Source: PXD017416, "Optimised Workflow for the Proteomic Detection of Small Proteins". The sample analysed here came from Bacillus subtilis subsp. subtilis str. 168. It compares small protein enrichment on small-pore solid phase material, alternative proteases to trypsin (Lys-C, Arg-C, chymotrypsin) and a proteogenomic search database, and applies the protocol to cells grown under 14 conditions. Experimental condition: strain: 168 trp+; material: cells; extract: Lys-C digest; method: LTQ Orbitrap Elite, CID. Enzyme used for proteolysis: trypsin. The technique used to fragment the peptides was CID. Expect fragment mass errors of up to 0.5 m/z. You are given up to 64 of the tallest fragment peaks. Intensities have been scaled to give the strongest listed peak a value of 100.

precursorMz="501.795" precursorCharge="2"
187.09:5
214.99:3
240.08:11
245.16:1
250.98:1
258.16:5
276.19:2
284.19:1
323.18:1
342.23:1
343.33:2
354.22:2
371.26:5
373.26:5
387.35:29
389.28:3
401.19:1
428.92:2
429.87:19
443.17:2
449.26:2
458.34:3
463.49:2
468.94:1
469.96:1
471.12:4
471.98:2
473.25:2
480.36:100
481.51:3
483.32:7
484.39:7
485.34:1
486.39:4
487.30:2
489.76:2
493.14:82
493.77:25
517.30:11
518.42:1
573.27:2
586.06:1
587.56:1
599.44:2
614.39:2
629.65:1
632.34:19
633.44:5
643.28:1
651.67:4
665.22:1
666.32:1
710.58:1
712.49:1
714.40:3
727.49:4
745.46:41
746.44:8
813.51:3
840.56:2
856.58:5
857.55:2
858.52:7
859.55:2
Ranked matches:
* (+43.01)-TIIDKLEK (confidence 80%)
Fragment assignments: [(240.08, "b2-H2O"), (373.26, "y6++"), (389.28, "y3"), (429.87, "y7++"), (458.34, "a4"), (486.39, "b4"), (493.14, "parent-H2O++"), (493.77, "parent-NH3++"), (517.30, "y4"), (518.42, "y4 isotope"), (632.34, "y5"), (633.44, "y5 isotope"), (745.46, "y6"), (746.44, "y6 isotope"), (856.58, "b7"), (857.55, "b7 isotope"), (858.52, "y7"), (859.55, "y7 isotope")]